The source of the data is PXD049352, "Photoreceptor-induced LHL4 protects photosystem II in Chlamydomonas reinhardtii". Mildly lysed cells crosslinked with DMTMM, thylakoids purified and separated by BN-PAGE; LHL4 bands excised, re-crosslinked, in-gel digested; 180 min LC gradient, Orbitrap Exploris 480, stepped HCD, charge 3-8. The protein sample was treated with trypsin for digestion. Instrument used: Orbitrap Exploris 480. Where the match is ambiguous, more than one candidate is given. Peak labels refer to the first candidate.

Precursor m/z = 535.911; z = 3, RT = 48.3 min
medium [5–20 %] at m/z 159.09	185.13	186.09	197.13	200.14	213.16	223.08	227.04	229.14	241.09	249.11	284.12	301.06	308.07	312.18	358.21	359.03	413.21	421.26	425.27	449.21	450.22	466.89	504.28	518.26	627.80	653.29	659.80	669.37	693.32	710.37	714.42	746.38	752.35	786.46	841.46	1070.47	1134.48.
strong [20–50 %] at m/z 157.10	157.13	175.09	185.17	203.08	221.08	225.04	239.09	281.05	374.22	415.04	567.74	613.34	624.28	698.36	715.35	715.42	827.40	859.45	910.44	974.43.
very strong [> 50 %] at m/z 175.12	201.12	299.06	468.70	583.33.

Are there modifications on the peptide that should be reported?
Yes, report carbamidomethylation on C6 and oxidation on M7.

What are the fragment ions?
175.12: y1 | 312.18: y2 | 425.27: y3 | 583.33: y5 | 698.36: y6 | 827.40: y7 | 974.43: y8 | 1134.48: y9 | 567.74: y9++ | 624.28: y10++ | 659.80: y11++ | 157.10: b2 | 910.44: y8-CH4SO | 1070.47: y9-CH4SO | 627.80: y11-CH4SO++

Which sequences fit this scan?
GVMALC[Carbamidomethyl]M[Oxidation]EDGTLHR
Probability correct: 99%

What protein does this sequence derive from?
Succinate dehydrogenase [ubiquinone] flavoprotein subunit, mitochondrial (CHLRE_14g619133v5, A8HP06), residues 221 to 234.

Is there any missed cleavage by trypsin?
No site was missed.